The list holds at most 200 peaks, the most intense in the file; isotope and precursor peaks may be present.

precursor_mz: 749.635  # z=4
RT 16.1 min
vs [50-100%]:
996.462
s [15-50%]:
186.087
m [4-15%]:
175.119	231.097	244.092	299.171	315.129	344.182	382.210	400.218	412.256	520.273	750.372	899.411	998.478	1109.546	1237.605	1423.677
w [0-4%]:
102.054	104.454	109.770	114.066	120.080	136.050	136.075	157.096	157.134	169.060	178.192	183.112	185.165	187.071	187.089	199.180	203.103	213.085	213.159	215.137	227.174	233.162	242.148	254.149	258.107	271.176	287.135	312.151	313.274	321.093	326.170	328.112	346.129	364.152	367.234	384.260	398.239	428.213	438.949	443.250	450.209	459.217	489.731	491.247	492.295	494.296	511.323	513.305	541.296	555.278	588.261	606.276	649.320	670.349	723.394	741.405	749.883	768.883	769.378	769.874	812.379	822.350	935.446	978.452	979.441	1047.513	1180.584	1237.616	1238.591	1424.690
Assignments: 175.119 [y1], 520.273 [y4], 649.320 [y5], 812.379 [y6], 899.411 [y7], 450.209 [y7 2+], 996.462 [y8], 1109.546 [y9], 555.278 [y9 2+], 1180.584 [y10], 1237.605 [y11], 1423.677 [y13], 768.883 [y14 2+], 186.087 [b2], 299.171 [b3], 412.256 [b4], 511.323 [b5], 978.452 [y8-H2O], 979.441 [y8-NH3], 489.731 [y8-H2O 2+], 169.060 [b2-NH3], 494.296 [b5-NH3], 271.176 [a3], 384.260 [a4], 185.165 [internal LV-CO], 187.071 [internal GE], 199.180 [internal IL-CO], 203.103 [internal TE-CO], 213.085 [internal TE-H2O], 213.159 [internal LV], 227.174 [internal IL], 231.097 [internal TE], 242.148 [internal GAL], 244.092 [internal GEG], 258.107 [internal EGA], 315.129 [internal GEGA], 326.170 [internal TEL-H2O], 344.182 [internal TEL], 364.152 [internal FDT], 443.250 [internal LVTE], 491.247 [internal TELF], 102.054 [immonium E], 120.080 [immonium F], 136.075 [immonium Y], 187.089 [b2 isotope], 1424.690 [y13 isotope]
Match: ANILVTELFDTELIGEGALPSYEHAHR, probability 0.99
Calculated monoisotopic mass: 2994.5087 Da
Intensity explained: 75%
Bonds covered: 15 of 26
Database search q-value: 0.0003
Order not shown by the fragments: A1-N2, T6-L13, G15-E16, H24-H26

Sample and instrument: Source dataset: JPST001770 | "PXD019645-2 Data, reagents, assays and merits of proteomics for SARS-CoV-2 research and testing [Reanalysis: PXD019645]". The sample was digested using trypsin. Instrument = Orbitrap Fusion Lumos.